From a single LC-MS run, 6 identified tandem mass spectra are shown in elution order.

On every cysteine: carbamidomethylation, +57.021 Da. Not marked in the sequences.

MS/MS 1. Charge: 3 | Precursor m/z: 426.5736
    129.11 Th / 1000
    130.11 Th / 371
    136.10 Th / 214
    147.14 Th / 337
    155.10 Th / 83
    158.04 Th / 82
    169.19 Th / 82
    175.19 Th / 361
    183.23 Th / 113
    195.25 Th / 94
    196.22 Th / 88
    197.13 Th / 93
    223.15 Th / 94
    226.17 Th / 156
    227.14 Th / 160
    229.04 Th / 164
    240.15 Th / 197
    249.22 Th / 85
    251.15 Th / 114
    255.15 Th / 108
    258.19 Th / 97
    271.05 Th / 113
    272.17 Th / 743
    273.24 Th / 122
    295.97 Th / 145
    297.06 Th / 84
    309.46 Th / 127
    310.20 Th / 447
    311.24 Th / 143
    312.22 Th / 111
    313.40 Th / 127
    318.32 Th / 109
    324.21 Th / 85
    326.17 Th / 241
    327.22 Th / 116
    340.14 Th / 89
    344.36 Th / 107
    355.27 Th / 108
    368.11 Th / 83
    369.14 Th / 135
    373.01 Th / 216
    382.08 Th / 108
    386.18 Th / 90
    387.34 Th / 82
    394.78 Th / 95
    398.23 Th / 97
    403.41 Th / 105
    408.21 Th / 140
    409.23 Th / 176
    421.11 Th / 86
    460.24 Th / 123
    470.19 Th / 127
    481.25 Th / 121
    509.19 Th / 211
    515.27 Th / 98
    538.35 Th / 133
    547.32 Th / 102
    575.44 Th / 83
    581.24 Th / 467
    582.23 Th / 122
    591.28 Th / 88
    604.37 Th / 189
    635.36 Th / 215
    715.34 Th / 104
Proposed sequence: KKEEKPLDYK - firm, 99%
Fragment matches: y1-H2O or b2²⁺ 129.11 | imm. Y 136.10 | y1 147.14 | y2 310.20 | y5²⁺ 318.32 | b3 386.18 | b4 515.27 | y4 538.35 | y9²⁺ 575.44 | y5 635.36

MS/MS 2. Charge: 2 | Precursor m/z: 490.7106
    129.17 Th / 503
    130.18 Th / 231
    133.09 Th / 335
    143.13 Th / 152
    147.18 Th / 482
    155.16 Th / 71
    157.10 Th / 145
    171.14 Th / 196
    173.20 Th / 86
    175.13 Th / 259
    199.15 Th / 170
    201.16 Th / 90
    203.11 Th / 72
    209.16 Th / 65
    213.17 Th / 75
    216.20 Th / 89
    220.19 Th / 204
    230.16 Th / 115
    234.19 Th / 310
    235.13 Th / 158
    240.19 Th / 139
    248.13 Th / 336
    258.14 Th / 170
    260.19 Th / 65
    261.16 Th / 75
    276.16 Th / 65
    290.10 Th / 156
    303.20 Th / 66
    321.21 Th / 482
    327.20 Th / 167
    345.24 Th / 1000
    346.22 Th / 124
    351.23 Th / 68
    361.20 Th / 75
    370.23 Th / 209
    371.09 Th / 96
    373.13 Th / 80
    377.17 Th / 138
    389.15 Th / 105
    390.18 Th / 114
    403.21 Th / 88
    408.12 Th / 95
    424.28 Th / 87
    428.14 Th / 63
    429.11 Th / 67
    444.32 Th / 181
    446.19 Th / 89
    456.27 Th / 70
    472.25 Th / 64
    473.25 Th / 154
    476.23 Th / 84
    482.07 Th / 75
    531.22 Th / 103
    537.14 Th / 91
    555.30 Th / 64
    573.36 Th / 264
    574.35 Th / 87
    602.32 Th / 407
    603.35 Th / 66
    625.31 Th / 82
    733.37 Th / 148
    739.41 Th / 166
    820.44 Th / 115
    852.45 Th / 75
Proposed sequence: CSCEVPTK - firm, 99%
Fragment matches: y1-H2O 129.17 | a1 133.09 | y1 147.18 | a2 220.19 | y2-H2O or b2-H2O 230.16 | b2 or y2 248.13 | y3-H2O 327.20 | y3 345.24 | b3-H2O 390.18 | b3 408.12 | y4 444.32 | b4 537.14 | y5-H2O 555.30 | y5 573.36 | y5 13C 574.35 | y6 733.37 | y7 820.44

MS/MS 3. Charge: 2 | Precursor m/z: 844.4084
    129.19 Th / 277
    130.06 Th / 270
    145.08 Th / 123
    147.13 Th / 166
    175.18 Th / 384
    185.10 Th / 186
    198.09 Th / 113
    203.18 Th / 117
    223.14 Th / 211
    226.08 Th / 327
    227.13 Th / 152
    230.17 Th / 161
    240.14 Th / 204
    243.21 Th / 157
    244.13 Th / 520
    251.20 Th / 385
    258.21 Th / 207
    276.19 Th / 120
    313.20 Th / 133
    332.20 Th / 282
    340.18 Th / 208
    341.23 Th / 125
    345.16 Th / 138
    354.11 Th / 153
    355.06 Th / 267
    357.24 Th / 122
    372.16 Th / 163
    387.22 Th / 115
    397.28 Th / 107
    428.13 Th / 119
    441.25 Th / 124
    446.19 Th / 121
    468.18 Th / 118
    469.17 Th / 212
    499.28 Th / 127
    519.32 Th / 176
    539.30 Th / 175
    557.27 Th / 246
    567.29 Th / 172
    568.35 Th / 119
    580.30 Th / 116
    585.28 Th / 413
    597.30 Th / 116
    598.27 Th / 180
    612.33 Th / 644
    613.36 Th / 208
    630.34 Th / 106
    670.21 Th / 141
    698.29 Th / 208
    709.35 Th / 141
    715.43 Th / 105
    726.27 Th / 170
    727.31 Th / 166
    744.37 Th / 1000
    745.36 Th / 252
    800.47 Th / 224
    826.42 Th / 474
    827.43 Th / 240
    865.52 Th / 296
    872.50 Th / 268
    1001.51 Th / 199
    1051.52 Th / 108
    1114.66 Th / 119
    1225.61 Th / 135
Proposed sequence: TTQDQLEKPQNEEK - firm, 99%
Fragment matches: y1-H2O 129.19 | y1 147.13 | a2 175.18 | b2-H2O 185.10 | b2 203.18 | y2-H2O 258.21 | y2 276.19 | b3-H2O 313.20 | y3-H2O 387.22 | b4-H2O 428.13 | b4 446.19 | y4 519.32 | b5-NH3 557.27 | b10²⁺ 585.28 | y5-NH3 630.34 | b6-NH3 670.21 | y6-H2O 726.27 | y6 744.37 | y6 13C 745.36 | y7 872.50 | y8 1001.51 | y9 1114.66 | y10-NH3 1225.61

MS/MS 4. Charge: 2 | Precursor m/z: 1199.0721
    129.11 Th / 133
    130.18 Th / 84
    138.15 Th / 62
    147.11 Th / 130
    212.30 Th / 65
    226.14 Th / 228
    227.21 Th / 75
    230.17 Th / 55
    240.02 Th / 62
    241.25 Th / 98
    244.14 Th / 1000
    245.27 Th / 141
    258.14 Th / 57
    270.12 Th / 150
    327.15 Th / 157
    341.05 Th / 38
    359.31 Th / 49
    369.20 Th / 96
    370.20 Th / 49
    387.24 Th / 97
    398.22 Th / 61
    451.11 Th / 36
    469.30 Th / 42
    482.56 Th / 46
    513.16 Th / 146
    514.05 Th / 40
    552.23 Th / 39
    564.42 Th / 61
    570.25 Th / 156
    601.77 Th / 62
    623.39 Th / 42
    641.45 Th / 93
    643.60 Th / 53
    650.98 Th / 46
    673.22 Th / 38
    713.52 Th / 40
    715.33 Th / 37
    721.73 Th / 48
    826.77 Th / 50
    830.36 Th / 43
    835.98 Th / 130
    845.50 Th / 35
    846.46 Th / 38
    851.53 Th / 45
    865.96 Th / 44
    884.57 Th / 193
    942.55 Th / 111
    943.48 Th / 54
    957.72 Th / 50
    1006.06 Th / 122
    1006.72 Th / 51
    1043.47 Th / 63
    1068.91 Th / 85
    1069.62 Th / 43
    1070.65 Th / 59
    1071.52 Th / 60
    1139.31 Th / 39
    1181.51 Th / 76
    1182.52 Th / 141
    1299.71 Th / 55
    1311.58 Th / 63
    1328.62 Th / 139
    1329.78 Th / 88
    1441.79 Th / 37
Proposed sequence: QEEPPPGPQRPDQSAAAAGPGDPK - good, 90%
Fragment matches: y1-H2O 129.11 | y1 147.11 | y2-H2O 226.14 | a2 230.17 | b2-H2O 240.02 | y2 244.14 | b2 258.14 | b3-H2O 369.20 | b3 387.24 | y4-H2O 398.22 | y5 513.16 | y5 13C 514.05 | y6-H2O 552.23 | y6 570.25 | y7-H2O 623.39 | y7 or y14²⁺ 641.45 | b9-H2O 942.55 | y20²⁺ 957.72 | y21²⁺ 1006.06 | y12 1069.62 | y22²⁺ 1070.65 | b12-NH3 1311.58 | b12 1328.62 | b12 13C 1329.78

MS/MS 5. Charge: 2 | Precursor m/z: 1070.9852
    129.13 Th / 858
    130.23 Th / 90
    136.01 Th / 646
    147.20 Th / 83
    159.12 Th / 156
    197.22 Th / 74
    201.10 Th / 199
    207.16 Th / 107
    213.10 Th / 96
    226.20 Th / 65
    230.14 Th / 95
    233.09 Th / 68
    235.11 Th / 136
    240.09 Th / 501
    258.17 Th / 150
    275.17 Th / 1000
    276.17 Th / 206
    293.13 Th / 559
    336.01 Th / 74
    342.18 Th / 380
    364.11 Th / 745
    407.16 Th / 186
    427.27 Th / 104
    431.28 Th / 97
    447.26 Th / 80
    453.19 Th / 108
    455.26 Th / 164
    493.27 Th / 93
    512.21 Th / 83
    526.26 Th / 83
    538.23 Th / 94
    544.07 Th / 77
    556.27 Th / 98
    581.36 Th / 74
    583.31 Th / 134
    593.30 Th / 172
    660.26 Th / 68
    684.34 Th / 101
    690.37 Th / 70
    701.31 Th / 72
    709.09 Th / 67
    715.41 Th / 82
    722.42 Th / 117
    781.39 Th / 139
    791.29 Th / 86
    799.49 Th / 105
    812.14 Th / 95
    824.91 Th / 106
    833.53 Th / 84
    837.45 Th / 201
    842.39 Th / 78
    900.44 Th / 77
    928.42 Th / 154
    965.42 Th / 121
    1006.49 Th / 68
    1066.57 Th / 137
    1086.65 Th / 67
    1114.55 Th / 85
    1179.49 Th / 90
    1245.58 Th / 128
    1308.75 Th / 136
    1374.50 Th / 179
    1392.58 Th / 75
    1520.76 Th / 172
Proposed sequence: [Acetyl]-SYAEKPDEITKDEWMEK - firm, 99%
Fragment matches: y1-H2O 129.13 | imm. Y 136.01 | y1 147.20 | imm. W 159.12 | y2-H2O 258.17 | b2-H2O 275.17 | b2 293.13 | a3 336.01 | b3 364.11 | y3 407.16 | b4 493.27 | b9²⁺ 538.23 | y9-H2O²⁺ 581.36 | y4 593.30 | a6 690.37 | b6-NH3 701.31 | y5 722.42 | y13²⁺ 824.91 | b7 833.53 | y6 837.45 | y7 965.42 | y16²⁺ 1006.49 | y8 1066.57 | y9 1179.49 | y10 1308.75 | y12 1520.76

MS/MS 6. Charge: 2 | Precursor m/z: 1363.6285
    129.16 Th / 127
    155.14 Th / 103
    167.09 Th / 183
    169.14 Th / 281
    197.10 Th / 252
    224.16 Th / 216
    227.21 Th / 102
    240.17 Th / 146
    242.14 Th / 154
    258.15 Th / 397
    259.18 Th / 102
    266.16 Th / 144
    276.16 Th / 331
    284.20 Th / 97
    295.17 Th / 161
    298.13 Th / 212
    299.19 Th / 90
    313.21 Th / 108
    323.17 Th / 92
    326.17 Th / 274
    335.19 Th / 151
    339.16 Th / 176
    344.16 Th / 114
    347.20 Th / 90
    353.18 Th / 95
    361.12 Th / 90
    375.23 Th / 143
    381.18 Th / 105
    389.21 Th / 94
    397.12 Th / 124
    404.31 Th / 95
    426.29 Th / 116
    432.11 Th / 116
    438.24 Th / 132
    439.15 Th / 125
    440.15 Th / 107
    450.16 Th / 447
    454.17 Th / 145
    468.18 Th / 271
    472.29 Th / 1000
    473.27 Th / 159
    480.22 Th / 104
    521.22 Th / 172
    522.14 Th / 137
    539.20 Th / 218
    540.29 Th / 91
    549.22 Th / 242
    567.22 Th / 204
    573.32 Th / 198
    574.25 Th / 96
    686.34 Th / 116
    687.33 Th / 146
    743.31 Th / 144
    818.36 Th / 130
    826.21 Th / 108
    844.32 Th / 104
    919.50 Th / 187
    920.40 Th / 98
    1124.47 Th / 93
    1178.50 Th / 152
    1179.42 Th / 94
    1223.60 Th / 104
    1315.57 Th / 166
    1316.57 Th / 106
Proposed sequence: EDGPSVFGSFFLQHCVTMNTPVEK - good, 90%
Fragment matches: y1-H2O 129.16 | y2-H2O 258.15 | y2 276.16 | y3 375.23 | b4-H2O 381.18 | b5-H2O 468.18 | y4 472.29 | y4 13C 473.27 | b6-H2O 567.22 | y5 573.32 | y5 13C 574.25 | y6 687.33 | y7 818.36 | y8 919.50 | y8 13C 920.40 | y10 1178.50 | y10 13C 1179.42 | y11 1315.57 | y11 13C 1316.57

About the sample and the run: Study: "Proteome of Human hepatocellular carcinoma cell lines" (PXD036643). Taxonomy: Homo sapiens. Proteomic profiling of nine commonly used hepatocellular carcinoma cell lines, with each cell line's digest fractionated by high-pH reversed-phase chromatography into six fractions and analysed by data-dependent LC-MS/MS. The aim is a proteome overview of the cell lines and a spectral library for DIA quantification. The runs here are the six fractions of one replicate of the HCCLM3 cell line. Experimental condition: run type: fraction series; strain: HCCLM3; material: cultured cells; health: hepatocellular carcinoma; medium: DMEM with 10% fetal bovine serum; extract: whole-cell lysate tryptic peptides, high-pH reversed-phase fractionated; fraction: 1. The proteins had been digested by trypsin. Precursors were fragmented using HCD; instrument: Q Exactive HF. Expect fragment mass errors of up to 0.5 m/z.